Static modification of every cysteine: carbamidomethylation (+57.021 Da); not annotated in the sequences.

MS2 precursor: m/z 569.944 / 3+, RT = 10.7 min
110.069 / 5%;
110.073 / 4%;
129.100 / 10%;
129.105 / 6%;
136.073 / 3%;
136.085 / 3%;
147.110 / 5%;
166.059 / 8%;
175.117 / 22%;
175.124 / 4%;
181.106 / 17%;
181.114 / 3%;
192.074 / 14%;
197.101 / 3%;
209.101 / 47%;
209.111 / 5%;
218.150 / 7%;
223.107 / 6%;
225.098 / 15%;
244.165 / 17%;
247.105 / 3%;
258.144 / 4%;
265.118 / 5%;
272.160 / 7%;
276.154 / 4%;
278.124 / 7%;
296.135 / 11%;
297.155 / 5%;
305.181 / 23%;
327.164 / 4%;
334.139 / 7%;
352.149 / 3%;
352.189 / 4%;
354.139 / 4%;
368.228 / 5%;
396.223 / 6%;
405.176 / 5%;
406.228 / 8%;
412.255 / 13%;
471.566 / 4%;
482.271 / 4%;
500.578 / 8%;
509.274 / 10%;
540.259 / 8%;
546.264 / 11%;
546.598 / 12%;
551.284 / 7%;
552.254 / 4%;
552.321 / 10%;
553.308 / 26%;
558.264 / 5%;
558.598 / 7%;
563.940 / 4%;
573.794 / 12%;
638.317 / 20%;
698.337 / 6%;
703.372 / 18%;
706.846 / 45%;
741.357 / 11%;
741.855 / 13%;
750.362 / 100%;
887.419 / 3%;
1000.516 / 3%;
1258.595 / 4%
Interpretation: AHSHEEASRPAATSTR
Probability: 90%
Modifications: none | Elemental formula: C68H110N26O26 | Bonds covered: 8 of 15 | Protein match: Signal-induced proliferation-associated protein 1 (SIPA1, Q96FS4) | Protein positions: 72-87 | Observed mass: 1706.810 Da | Order not shown by the fragments: A7-R9, P10-T15
Matched peaks: 110.073: H immonium | 175.117: y1 | 181.106: a2 | 197.101: internal-HS-28 | 209.101: b2 | 225.098: internal-HS | 278.124: b3-18 | 296.135: b3 | 352.189: y7^2 | 354.139: internal-SHE | 471.566: y13^3 | 500.578: y14^3 | 509.274: y10^2 | 546.264: y15^3 | 546.598: y15^3 isotope | 563.940: parent-18^3 | 573.794: y11^2 | 638.317: y12^2 | 698.337: y13-17^2 | 703.372: y7 | 706.846: y13^2 | 741.357: y14-18^2 | 741.855: y14-17^2 | 750.362: y14^2 | 1000.516: y10-17 | 1258.595: y12-17

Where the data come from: organism=Homo sapiens. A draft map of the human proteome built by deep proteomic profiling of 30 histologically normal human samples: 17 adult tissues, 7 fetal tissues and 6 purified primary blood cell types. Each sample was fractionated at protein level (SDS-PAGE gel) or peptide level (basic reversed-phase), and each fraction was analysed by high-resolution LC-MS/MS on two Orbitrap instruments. The sample was digested using trypsin. Precursors were fragmented using HCD.